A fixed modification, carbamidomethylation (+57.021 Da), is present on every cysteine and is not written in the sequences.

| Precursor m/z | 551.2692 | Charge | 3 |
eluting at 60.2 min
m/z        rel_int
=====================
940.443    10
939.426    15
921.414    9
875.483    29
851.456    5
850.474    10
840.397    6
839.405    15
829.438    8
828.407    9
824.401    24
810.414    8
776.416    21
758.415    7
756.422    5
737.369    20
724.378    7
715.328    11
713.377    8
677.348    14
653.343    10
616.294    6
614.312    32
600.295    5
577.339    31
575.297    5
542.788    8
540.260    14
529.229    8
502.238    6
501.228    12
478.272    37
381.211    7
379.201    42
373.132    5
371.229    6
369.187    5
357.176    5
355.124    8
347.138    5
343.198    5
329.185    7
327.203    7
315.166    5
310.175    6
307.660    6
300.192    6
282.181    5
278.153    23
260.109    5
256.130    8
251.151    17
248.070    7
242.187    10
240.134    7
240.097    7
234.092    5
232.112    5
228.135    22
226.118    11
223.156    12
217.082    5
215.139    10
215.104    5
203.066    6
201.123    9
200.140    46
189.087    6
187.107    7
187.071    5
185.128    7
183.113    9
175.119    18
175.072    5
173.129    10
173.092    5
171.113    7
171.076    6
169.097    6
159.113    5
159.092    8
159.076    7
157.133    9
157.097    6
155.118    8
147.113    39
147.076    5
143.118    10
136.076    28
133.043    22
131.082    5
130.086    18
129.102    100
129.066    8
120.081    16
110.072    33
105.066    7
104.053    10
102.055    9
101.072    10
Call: IKQ[Deamidated]AGDVDSCVVTMK [almost certain, 98%]
Mass error: -6.0 ppm; Share of listed intensity explained: 41%; Bonds covered: 11 of 14; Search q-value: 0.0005; Order not fixed by the main ion series: I1-K2, A4-D6
Assignments: y1-H2O+ at 129.102, y3+ at 379.201, y1+ at 147.113, y4+ at 478.272, b6+ at 614.312, y5+ at 577.339, y7+ at 824.401, y2+ at 278.153, imm(C(cam)) at 133.043, y6+ at 737.369, y1-NH3+ at 130.086, y8+ at 939.426, imm(M) at 104.053, b2+ at 242.187, y8-H2O+ at 921.414, b8+ at 828.407, b10-H2O++ at 529.229, b7+ at 713.377, b6++ at 307.660, b3+ at 371.229, internal-VVT at 300.192, internal-SCV at 347.138, internal-VVT-H2O at 282.181, y6++ at 369.187, internal-Q[Deamidated]AGD at 373.132

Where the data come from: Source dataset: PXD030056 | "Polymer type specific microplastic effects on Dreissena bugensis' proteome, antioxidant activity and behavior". The specimen is from Dreissena rostriformis bugensis. Recorded for this sample: material: digestive gland. For digestion, trypsin was used. What were the spectra measured on? Q Exactive HF-X.